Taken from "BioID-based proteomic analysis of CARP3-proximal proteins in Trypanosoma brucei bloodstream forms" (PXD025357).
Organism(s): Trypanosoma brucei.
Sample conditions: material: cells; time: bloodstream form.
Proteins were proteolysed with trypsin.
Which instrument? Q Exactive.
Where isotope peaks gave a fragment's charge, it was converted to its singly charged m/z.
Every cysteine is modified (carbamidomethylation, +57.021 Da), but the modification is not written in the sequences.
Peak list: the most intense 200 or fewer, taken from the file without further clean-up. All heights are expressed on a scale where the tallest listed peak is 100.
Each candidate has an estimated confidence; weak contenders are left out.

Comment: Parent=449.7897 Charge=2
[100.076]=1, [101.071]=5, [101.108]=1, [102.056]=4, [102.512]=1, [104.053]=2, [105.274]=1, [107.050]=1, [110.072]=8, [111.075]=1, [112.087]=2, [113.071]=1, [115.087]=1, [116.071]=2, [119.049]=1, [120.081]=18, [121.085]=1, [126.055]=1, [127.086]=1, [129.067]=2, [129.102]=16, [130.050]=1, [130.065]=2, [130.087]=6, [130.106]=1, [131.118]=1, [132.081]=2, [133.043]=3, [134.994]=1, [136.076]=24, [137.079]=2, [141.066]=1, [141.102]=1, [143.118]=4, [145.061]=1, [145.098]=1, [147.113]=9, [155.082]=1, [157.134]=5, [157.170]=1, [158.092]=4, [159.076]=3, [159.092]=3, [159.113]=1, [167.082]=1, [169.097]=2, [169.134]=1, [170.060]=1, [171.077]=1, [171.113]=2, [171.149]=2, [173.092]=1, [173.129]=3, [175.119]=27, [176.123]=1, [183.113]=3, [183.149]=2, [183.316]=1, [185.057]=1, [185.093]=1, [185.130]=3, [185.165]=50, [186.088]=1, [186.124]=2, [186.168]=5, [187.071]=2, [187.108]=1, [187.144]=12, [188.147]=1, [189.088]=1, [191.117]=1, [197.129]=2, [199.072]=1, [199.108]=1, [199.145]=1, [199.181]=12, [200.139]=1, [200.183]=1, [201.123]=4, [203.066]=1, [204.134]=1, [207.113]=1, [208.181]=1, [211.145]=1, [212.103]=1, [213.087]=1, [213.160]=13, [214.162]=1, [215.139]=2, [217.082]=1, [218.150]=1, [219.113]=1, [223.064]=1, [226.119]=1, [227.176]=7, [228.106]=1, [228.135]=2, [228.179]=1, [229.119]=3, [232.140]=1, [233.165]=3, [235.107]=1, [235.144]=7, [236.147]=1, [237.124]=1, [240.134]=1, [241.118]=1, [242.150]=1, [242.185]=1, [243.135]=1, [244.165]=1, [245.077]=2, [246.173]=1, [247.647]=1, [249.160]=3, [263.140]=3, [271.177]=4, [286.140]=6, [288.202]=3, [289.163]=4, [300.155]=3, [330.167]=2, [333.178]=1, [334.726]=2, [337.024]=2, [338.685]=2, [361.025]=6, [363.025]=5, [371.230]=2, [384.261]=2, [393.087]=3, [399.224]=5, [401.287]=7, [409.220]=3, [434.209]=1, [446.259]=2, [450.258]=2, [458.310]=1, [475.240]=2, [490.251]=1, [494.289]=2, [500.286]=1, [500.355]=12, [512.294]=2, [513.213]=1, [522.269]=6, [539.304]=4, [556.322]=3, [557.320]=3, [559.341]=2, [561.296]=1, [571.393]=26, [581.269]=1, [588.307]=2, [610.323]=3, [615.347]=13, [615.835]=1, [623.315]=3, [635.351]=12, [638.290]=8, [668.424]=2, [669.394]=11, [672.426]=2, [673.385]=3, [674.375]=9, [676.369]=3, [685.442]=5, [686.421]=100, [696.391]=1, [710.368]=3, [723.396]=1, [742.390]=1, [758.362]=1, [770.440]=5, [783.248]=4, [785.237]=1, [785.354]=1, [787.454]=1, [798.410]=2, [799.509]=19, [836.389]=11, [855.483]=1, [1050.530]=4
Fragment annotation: 175.119 y1 | 288.202 y2 | 401.287 y3 | 500.355 y4 | 571.393 y5 | 686.421 y6 | 799.509 y7 | 213.160 b2 | 399.224 b4 | 158.092 y1-NH3 | 271.177 y2-NH3 | 384.261 y3-NH3 | 669.394 y6-NH3 | 185.165 a2 | 371.230 a4 | 143.118 internal AV-CO | 159.076 internal N[Deamidated]A-CO | 171.113 internal AV | 187.071 internal N[Deamidated]A | 199.181 internal II-CO | 201.123 internal LN[Deamidated]-CO | 227.176 internal II | 229.119 internal LN[Deamidated] | 286.140 internal N[Deamidated]AV | 300.155 internal LN[Deamidated]A | 112.087 immonium R-NH3 | 176.123 y1+i | 186.168 a2+i | 200.183 internal II-CO+i | 214.162 b2+i | 228.179 internal II+i
Match: VLN[Deamidated]AVIIR
Confidence in the match: 99%
Mods: deamidation on N3
Formula: C41H75N11O11
Share of listed intensity explained: 48%